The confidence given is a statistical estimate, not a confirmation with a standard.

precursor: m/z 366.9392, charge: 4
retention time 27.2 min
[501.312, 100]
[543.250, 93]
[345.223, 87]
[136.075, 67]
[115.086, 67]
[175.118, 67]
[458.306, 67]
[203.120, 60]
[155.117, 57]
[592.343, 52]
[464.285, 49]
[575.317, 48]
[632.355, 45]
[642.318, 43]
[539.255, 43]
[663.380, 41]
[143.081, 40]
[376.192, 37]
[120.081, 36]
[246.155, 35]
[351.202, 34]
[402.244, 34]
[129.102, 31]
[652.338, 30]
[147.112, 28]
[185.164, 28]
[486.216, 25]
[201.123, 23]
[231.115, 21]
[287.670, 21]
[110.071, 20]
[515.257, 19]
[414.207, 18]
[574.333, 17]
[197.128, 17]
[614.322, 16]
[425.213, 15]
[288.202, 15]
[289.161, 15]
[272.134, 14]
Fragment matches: imm. Y = 136.075, y1 = 175.118, y4 = 539.255, y3 = 376.192, y5 = 652.338, PHNH internal = 486.216, a2 = 201.123, imm. H = 110.071, y2 = 289.161, y2-NH3 = 272.134
Best candidate: LDPHNHVLYSNR
Est. probability: 90%
Elemental formula: C64H97N21O19
Theoretical neutral mass: 1463.7270 Da
Mass error: +0.5 ppm
Share of listed intensity explained: 22%
Backbone bonds with an ion: 5 of 11
From protein: Stress-induced-phosphoprotein 1 (STIP1, P31948)
Protein's organism: Homo sapiens
Precursor neutral mass: 1463.728 Da
Further peaks fit a co-eluting peptide: GREAEVLVAR [z=3] - y2 = 246.155, y3 = 345.223, b4 = 414.207, y4 = 458.306, b5 = 543.250, b6 = 642.318

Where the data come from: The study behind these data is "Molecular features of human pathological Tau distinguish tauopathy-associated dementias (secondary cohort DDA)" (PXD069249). Sample organism: Homo sapiens. Sample details: material: brain tissue, Brodmann area 39; extract: sarkosyl-insoluble fraction; clinical group: progressive supranuclear palsy. Protease used: trypsin. MS/MS on Q Exactive HF, fragmentation by HCD.